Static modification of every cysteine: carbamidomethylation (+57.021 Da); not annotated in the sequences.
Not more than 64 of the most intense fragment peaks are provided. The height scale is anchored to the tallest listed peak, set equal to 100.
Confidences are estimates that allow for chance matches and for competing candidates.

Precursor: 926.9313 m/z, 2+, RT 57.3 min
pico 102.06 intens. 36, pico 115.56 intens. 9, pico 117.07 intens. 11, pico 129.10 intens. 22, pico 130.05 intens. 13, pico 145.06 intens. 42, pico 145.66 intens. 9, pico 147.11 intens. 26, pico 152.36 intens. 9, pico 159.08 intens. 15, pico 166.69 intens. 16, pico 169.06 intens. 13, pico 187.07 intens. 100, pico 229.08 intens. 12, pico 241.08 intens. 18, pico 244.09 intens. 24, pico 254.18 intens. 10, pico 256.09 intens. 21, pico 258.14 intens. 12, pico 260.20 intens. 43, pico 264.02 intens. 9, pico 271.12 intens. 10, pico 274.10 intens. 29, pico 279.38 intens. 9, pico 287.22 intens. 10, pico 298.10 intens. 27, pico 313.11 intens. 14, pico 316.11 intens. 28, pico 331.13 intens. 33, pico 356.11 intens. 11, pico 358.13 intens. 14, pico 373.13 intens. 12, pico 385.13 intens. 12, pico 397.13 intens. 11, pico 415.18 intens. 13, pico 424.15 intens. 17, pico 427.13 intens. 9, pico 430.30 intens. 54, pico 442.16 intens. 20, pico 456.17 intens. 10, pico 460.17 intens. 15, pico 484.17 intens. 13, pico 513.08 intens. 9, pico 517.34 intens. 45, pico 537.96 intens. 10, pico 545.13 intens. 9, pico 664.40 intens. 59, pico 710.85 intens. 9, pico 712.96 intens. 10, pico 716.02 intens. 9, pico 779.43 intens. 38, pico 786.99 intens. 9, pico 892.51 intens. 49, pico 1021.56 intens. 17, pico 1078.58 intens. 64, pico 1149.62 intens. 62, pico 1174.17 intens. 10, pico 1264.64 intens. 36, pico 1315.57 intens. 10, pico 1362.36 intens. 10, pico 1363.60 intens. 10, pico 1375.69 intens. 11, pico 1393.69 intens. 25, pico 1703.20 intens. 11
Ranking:
- SGEGQ[Deamidated]EDAGELDFSGLLK | 0.99
Modifications: deamidation on Q5; Error: +5.7 ppm; Explained intensity: 75%
Fragment annotation: 102.06 is immonium E | 117.07 is a2 | 129.10 is y1-H2O | 145.06 is b2 | 147.11 is y1 | 159.08 is internal-GE-CO | 169.06 is internal-GE-H2O | 187.07 is internal-GE | 244.09 is internal-GEG | 256.09 is b3-H2O | 258.14 is internal-SGL | 260.20 is y2 | 274.10 is b3 | 298.10 is internal-EGQ[Deamidated]-H2O | 313.11 is b4-H2O | 316.11 is internal-EGQ[Deamidated] | 331.13 is b4 | 373.13 is internal-GEGQ[Deamidated] | 415.18 is internal-GELD | 430.30 is y4 | 442.16 is b5-H2O | 460.17 is b5 | 517.34 is y5 | 664.40 is y6 | 779.43 is y7 | 892.51 is y8 | 1021.56 is y9 | 1078.58 is y10 | 1149.62 is y11 | 1264.64 is y12 | 1375.69 is y13-H2O | 1393.69 is y13

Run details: The sample was prepared from Homo sapiens. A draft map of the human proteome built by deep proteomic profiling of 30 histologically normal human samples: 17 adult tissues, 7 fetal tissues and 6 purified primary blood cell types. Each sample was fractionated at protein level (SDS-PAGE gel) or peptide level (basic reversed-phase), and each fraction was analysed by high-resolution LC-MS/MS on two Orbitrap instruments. Experimental condition: clinical group: histologically normal; time: adult; material: esophagus; extract: basic reversed-phase peptide fractionation; method: basic reversed-phase fractionation, LTQ Orbitrap Velos; fraction: 05. enzyme=trypsin. For these spectra the fragmentation method was HCD.